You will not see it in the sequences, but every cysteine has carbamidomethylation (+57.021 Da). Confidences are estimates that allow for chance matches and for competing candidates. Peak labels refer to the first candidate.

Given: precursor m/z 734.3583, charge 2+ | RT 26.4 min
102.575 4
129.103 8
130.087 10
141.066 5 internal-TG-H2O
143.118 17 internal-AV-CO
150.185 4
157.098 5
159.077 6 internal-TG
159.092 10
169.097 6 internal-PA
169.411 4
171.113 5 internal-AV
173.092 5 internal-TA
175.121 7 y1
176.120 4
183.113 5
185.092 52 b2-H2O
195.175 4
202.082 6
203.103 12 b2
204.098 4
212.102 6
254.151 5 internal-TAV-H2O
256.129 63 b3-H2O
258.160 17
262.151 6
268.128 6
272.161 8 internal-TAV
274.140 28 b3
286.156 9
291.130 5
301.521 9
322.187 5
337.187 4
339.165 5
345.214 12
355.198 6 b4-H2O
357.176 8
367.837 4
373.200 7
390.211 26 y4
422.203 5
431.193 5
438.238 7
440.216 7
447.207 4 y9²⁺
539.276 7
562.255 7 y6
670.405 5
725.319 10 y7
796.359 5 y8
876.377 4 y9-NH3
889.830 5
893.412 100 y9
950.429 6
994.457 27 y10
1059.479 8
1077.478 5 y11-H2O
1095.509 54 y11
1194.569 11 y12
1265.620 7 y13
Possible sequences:
1. TTAVTTPAYGDTGGR (0.99)
Chemical formula: C61H98N18O24 | Explained intensity: 68% | Cleavages seen: 10 of 14 | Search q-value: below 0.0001 | Residues whose order the peaks leave open: G10-D11, T12-G14

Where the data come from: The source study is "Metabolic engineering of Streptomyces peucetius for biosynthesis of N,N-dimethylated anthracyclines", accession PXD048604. Sample species: Streptomyces peucetius subsp. caesius. The digestion used trypsin. Instrument: Q Exactive HF; fragmentation: HCD.